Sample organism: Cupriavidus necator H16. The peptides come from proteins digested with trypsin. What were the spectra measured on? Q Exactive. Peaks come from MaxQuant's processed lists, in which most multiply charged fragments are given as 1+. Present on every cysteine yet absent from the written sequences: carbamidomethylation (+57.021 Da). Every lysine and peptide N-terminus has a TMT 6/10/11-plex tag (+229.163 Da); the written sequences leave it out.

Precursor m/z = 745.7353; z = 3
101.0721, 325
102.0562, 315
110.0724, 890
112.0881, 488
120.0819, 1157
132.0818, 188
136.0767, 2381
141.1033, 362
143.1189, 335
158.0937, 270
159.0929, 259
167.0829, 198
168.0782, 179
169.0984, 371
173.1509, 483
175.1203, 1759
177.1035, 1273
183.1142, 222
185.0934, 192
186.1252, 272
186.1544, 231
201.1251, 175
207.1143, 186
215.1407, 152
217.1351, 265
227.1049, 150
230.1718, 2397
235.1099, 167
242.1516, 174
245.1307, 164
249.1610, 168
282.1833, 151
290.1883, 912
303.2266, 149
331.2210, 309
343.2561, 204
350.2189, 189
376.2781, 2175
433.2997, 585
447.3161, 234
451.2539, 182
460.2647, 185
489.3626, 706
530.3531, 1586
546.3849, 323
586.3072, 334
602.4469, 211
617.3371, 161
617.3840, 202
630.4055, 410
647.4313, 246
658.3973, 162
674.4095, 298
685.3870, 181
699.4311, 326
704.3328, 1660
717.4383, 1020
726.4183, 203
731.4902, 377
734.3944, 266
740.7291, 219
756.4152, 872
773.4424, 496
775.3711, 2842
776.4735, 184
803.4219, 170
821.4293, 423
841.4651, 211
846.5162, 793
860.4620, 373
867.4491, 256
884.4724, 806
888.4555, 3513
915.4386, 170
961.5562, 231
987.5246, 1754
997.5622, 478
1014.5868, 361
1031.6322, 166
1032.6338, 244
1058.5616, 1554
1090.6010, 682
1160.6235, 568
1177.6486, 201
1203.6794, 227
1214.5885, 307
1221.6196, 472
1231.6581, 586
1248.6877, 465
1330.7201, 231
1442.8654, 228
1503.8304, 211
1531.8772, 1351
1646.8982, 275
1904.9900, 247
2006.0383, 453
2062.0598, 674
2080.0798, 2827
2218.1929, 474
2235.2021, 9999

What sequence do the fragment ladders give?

The neutral mass is 2234.184 Da for the 3+ precursor at m/z 745.7353.

y ions in order from the C-terminus, measured from water plus a proton (19.018):
y1 175.1203: +156.1025 = R
y? 773.4424: +598.3221 = a stretch that the mass alone does not identify
y? 1014.5868: +241.1444 = a gap consistent with L/I + Q
y? 1177.6486: +163.0618 = Y
y? 1248.6877: +71.0391 = A
y? 1531.8772: +283.1895 = a stretch that the mass alone does not identify
y? 1646.8982: +115.0210 = D
MH+ exceeds the last y ion by 588.29, corresponding to a stretch that the mass alone does not identify

b ladder, read from the N-terminal end, beginning with a proton (1.007):
b1 331.2210: +330.2137 = T with the terminal +229.16
b2 460.2647: +129.0437 = E
b4 704.3328: +244.0681 = a gap consistent with D + E
b5 775.3711: +71.0383 = A
b6 888.4555: +113.0844 = L/I
b7 987.5246: +99.0691 = V
b8 1058.5616: +71.0370 = A
b9 1221.6196: +163.0580 = Y
b? 1904.9900: +683.3704 = a stretch that the mass alone does not identify
Subtracting water and the last b ion from MH+: 312.19 = maybe R + R

Between the cleavages of b 460.2647 and y 1646.8982, by the precursor mass: 129.04 = E
Between the cleavages of b 1904.9900 and y 773.4424, by the precursor mass: 442.23 = a stretch that the mass alone does not identify
Between the cleavages of b 1904.9900 and y 175.1203, by the precursor mass: 156.09 = R

Reading, N- to C-terminus: TEEDALVAY[gap 241.1444][gap 442.23]RR (unresolved stretches are given as masses). Leu and Ile weigh the same, so both are written L.

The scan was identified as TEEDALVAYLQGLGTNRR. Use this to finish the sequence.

Gap 241.1444 -> LQ (241.143)
Gap 442.23 -> GLGTN (442.218)
Whole peptide: calculated 2234.186 Da, measured 2234.184.

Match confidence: 99%
Marked peaks:
175.1203 y1
773.4424 y7
451.2539 y8^2
1014.5868 y9
1177.6486 y10
1248.6877 y11
1531.8772 y14
1646.8982 y15
331.2210 b1
460.2647 b2
704.3328 b4
775.3711 b5
888.4555 b6
987.5246 b7
1058.5616 b8
1221.6196 b9
1904.9900 b16
158.0937 y1-NH3
586.3072 y5-NH3
756.4152 y7-NH3
884.4724 y8-NH3
997.5622 y9-NH3
1160.6235 y10-NH3
1231.6581 y11-NH3
1330.7201 y12-NH3
303.2266 a1
860.4620 a6
2235.2021 prec
101.0721 immonium Q
102.0562 immonium E
112.0881 immonium R-NH3
136.0767 immonium Y
230.1718 intact tag